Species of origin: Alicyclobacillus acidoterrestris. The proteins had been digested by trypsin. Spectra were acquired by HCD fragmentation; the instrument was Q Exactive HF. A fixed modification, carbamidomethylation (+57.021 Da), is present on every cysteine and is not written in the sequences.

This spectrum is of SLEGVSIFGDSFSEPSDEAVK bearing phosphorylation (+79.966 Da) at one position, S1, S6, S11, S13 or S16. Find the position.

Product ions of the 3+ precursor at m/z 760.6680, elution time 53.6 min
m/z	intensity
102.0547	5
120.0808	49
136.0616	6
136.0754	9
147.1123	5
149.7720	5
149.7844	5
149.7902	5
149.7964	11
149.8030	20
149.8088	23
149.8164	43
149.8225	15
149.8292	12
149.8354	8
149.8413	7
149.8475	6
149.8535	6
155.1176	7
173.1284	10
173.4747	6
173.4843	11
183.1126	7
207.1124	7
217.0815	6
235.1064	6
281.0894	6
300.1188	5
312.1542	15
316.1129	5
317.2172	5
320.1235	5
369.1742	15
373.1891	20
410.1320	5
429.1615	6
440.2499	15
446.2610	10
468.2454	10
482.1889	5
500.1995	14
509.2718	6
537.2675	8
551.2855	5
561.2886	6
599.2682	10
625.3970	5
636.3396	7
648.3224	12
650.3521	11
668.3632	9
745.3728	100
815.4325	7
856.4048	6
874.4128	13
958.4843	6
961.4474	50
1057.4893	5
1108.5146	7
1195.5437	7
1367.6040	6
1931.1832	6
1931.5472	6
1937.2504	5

The modification is located at S1, i.e. S[Phospho]LEGVSIFGDSFSEPSDEAVK. The evidence from b2 at 281.0894 and b3 at 410.1320 fits S1 and not S6. Agreement with b2 at 281.0894, y11 at 1195.5437 and y13 at 1367.6040 is found for S1 but not for S11. Putting the modification on S1 matches y9 at 961.4474, y10 at 1108.5146 and y11 at 1195.5437; putting it on S13 does not.

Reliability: confident
Explained peaks: 102.0547 [Imm-E], 120.0808 [Imm-F], 147.1123 [y1], 183.1126 [b2-H3PO4], 207.1124 [int SF-CO], 217.0815 [int SE], 235.1064 [int SF], 281.0894 [b2], 300.1188 [int PSD], 312.1542 [b3-H3PO4], 316.1129 [int DEA], 317.2172 [y3], 320.1235 [int FGD], 369.1742 [b4-H3PO4], 373.1891 [y7^2], 410.1320 [b3], 429.1615 [int EPSD], 446.2610 [y4], 468.2454 [b5-H3PO4], 500.1995 [int PSDEA], 561.2886 [y5], 599.2682 [int PSDEAV], 648.3224 [y6], 668.3632 [b7-H3PO4], 745.3728 [y7], 815.4325 [b8-H3PO4], 856.4048 [y8-H2O], 874.4128 [y8], 961.4474 [y9], 1108.5146 [y10], 1195.5437 [y11], 1367.6040 [y13]